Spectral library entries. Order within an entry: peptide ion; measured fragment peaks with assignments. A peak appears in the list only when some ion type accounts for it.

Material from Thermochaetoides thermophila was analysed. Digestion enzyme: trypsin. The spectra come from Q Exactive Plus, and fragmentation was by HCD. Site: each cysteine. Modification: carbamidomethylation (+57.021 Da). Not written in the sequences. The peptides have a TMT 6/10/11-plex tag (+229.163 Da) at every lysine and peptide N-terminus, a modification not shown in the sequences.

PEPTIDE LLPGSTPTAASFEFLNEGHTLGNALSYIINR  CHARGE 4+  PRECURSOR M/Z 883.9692
120.080/13 = imm F
171.112/11 = int LG
181.097/19 = int TP-H2O
199.107/13 = int TP
252.134/14 = int PTA-H2O
270.144/9 = int PTA
343.253/12 = b1
402.244/13 = y3
456.337/45 = b2
515.329/9 = y4
610.410/17 = b4
678.391/22 = y5
697.443/31 = b5
765.424/38 = y6
770.497/13 = a6
780.480/23 = b6-H2O
798.491/100 = b6
878.513/20 = y7
949.549/10 = y8
1016.530/17 = y18++
1120.607/35 = y10
1154.580/10 = y20++
1198.103/19 = y21++
1233.682/14 = y11
1334.740/18 = y12
How sure: high, 99%

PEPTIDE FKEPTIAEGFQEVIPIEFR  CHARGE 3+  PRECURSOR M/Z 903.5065
120.080/41 = imm F
175.119/41 = y1
230.169/80 = tag ion
322.186/42 = y2
432.271/37 = b3++
531.323/51 = b5++
587.865/43 = b6++
623.383/51 = b7++
661.366/100 = y5
687.904/73 = b8++
716.414/93 = b9++
774.449/42 = y6
789.948/28 = b10++
790.453/39 = b10++ isotope
853.981/32 = b11++
873.521/43 = y7
897.832/42 = precursor-NH3+++
918.499/65 = b12++
968.032/26 = b13++
968.535/36 = b13++ isotope
1002.560/55 = y8
1130.611/32 = y9
1131.617/34 = y9 isotope
1277.696/62 = y10
1334.716/31 = y11
How sure: high, 99%